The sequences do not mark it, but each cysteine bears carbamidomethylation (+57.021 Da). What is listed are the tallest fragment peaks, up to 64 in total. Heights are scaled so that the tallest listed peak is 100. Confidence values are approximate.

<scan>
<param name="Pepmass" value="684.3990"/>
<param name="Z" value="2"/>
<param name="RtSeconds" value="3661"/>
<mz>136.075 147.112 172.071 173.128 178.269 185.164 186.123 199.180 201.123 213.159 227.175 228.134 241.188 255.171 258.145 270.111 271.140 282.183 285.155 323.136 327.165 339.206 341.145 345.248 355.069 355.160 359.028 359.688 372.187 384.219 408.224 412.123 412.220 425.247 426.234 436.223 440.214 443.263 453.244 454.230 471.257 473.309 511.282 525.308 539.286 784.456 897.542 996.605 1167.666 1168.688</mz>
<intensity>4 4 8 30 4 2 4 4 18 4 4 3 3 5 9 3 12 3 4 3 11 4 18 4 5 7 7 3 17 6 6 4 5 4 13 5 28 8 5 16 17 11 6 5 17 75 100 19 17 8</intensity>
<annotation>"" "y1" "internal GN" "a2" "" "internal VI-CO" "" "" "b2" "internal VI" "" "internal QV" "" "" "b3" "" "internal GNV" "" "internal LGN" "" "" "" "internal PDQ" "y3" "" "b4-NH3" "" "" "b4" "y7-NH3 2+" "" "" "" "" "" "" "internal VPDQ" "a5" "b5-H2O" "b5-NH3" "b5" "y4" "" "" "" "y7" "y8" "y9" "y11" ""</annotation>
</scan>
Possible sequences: {"SLGNVIVPDQVVK": "near certain, 98%"}
Molecular formula: C61H106N16O19
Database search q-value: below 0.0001
Neutral mass: 1366.783 Da

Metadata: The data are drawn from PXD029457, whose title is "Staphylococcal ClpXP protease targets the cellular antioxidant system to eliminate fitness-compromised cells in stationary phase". The origin of the sample is Staphylococcus aureus. Proteolysis: trypsin. The instrument in this experiment was Orbitrap Fusion Lumos.